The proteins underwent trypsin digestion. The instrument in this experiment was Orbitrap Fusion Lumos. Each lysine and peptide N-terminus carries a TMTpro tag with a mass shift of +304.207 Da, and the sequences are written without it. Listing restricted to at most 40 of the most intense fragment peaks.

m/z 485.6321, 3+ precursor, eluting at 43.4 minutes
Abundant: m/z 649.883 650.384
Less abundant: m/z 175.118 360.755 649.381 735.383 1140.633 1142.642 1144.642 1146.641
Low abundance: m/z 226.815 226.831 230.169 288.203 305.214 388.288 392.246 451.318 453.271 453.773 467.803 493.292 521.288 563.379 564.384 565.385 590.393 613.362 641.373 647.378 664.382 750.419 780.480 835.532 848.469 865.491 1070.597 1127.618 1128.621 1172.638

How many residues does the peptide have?
The peptide is 7 residues long.

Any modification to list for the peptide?
No.

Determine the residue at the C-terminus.
The residue is arginine (R).

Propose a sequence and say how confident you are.
1) SEVDLKR: 99%

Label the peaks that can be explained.
175.118 (y1), 305.214 (tag ion), 360.755 (y3++), 392.246 (b1), 467.803 (y5++), 493.292 (a2), 521.288 (b2), 590.393 (y2-NH3), 735.383 (b4), 835.532 (y4), 848.469 (b5)

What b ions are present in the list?
b1, b2, b4 and b5.

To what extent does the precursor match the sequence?
Referenced to the computed m/z of 485.6323, the error is -0.3 ppm.

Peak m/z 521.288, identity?
m/z 521.288 is identified as b2, representing the first 2 residues (SE), charge 1+.

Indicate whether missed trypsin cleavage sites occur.
1 missed, following K6.